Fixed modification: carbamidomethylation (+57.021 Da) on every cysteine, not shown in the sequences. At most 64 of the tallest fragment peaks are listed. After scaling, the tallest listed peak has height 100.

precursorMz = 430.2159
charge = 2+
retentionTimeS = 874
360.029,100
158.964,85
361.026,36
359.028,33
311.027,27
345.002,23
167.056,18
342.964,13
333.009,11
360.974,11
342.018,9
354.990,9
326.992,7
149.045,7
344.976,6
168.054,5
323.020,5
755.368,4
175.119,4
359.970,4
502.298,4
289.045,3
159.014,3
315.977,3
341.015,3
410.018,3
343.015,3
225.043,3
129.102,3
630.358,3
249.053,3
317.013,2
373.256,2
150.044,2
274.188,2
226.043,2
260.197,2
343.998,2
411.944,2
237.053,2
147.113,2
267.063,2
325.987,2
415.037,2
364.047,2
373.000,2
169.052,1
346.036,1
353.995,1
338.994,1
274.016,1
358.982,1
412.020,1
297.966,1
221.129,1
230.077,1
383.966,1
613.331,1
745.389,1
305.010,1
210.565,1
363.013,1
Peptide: NDQEVVR
Confidence: 90%
Matched intensity: 4% | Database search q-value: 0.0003 | Organism: Mus musculus
Fragment ions:
175.119 y1+
230.077 b2+
274.188 y2+
373.256 y3+
502.298 y4+
613.331 y5-NH3+
630.358 y5+
745.389 y6+

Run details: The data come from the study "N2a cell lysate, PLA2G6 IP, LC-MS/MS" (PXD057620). The sample comes from Mus musculus. Conditions of this sample: strain: N2a; material: cell lysate; treatment: PLA2G6 antibody pull-down; medium: DMEM with 10% fetal bovine serum; extract: co-immunoprecipitation, in-gel trypsin digest. The peptides result from digestion with trypsin. The instrument in this experiment was Q Exactive; ions were fragmented by HCD.